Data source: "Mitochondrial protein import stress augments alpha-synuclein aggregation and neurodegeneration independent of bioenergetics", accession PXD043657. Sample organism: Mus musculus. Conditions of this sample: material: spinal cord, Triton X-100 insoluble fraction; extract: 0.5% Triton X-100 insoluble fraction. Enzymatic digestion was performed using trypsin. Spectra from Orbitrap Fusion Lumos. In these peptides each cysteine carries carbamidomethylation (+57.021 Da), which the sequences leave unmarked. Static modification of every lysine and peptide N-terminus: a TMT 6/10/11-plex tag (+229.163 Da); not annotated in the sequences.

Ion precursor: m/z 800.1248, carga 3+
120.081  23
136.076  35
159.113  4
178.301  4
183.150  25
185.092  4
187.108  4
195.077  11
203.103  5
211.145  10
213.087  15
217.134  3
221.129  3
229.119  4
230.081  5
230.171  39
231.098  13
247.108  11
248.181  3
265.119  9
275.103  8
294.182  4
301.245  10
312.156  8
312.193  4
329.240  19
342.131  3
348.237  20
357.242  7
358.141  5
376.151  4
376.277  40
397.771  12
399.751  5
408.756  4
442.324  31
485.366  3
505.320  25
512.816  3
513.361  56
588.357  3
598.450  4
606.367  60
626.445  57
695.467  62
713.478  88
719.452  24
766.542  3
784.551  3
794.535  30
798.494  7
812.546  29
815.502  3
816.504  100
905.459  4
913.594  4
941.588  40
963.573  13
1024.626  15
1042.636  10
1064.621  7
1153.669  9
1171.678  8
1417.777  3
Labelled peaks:
376.277 → y1
505.320 → y2
606.367 → y3
719.452 → y4
816.504 → y5
408.756 → y5^2
963.573 → y6
1064.621 → y7
329.240 → b1
442.324 → b2
513.361 → b3
626.445 → b4
713.478 → b5
812.546 → b6
941.588 → b7
1042.636 → b8
1171.678 → b9
588.357 → y3-H2O
798.494 → y5-H2O
399.751 → y5-H2O^2
695.467 → b5-H2O
794.535 → b6-H2O
1024.626 → b8-H2O
1153.669 → b9-H2O
1417.777 → b11-H2O
301.245 → a1
485.366 → a3
598.450 → a4
784.551 → a6
913.594 → a7
159.113 → internal SV-CO
183.150 → internal PL-CO
187.108 → internal SV
203.103 → internal ET-CO
211.145 → internal PL
213.087 → internal ET-H2O
229.119 → internal VE
231.098 → internal ET
247.108 → internal YT-H2O
265.119 → internal YT
294.182 → internal PLT-H2O
312.193 → internal PLT
120.081 → immonium F
136.076 → immonium Y
230.171 → tag ion
Peptide: VLALSVETEYTFPLTEK [high]
Calculated monoisotopic mass: 2397.3449 Da | Error: +3.2 ppm | Backbone bonds with an ion: 16 of 16 | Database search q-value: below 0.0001 | Species: Mus musculus | Order not shown by the fragments: none